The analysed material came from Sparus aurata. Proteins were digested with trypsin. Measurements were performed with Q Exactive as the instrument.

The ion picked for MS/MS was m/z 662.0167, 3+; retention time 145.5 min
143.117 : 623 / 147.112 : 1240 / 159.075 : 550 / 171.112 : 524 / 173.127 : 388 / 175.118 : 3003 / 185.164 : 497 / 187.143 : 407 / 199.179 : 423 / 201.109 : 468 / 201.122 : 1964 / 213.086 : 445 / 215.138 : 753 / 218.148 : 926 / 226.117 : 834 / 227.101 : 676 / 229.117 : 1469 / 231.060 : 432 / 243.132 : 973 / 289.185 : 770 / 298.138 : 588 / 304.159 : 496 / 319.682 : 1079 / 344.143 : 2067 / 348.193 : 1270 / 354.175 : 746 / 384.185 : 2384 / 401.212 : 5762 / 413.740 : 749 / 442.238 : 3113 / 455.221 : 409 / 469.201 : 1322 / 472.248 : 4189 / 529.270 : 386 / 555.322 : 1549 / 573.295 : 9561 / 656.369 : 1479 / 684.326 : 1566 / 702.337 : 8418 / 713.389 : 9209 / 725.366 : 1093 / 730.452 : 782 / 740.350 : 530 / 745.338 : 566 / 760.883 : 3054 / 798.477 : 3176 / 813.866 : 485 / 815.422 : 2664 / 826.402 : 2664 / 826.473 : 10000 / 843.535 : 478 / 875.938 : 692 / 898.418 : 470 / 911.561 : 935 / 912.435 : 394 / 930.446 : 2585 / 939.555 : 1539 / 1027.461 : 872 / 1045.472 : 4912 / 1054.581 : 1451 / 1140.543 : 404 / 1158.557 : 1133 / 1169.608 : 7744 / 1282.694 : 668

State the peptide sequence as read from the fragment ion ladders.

Precursor record: m/z 662.0167 | charge 3+ | neutral mass 1983.028 Da.

Reading from the C-terminal end, the y series starts at water plus a proton (19.018):
y1 175.118: +156.100 = R
y2 304.159: +129.041 = E
y3 401.212: +97.053 = P
y4 472.248: +71.036 = A
y5 573.295: +101.047 = T
y6 702.337: +129.042 = E
y7 815.422: +113.085 = L/I
y8 930.446: +115.024 = D
y9 1045.472: +115.026 = D
y10 1158.557: +113.085 = L/I
Intact peptide (MH+) less the final y ion: 825.48 = an unresolved gap

From a start of one proton (1.007), the b ions read from the N-terminal end:
b 442.238: +441.231 = an unresolved gap
b 555.322: +113.084 = L/I
b 656.369: +101.047 = T
b 713.389: +57.020 = G
b 826.473: +113.084 = L/I
b 939.555: +113.082 = L/I
b 1054.581: +115.026 = D
b 1169.608: +115.027 = D
b 1282.694: +113.086 = L/I

Together the steps give [441.231]LTGLLDDLETAPER, with each open stretch written as its mass. Leu and Ile weigh the same, so both are written L.

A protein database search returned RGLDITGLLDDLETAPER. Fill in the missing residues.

RGLD accounts for the 441.231 gap (calc. 441.234).
Total: 1983.027 Da calculated, 1983.028 Da from the precursor.

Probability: 0.99
Explained peaks: 143.117 internal-GL-CO | 159.075 internal-TG | 171.112 internal-GL | 175.118 y_1 | 187.143 internal-IT-CO | 201.109 y_3^2+ | 201.122 internal-LD-CO | 215.138 internal-IT | 227.101 internal-PE | 229.117 internal-LD | 231.060 internal-DD | 243.132 internal-LE | 298.138 internal-APE | 304.159 y_2 | 319.682 b_6-H2O^2+ | 344.143 internal-LDD | 348.193 b_7-H2O^2+ | 384.185 y_3-NH3 | 401.212 y_3 | 413.740 b_8^2+ | 442.238 b_4 | 455.221 y_4-NH3 | 472.248 y_4 | 555.322 b_5 | 573.295 y_5 | 656.369 b_6 | 684.326 y_6-H2O | 702.337 y_6 | 713.389 b_7 | 798.477 a_8 | 815.422 y_7 | 826.473 b_8 | 911.561 a_9 | 912.435 y_8-H2O | 930.446 y_8 | 939.555 b_9 | 1027.461 y_9-H2O | 1045.472 y_9 | 1054.581 b_10 | 1140.543 y_10-H2O | 1158.557 y_10 | 1169.608 b_11 | 1282.694 b_12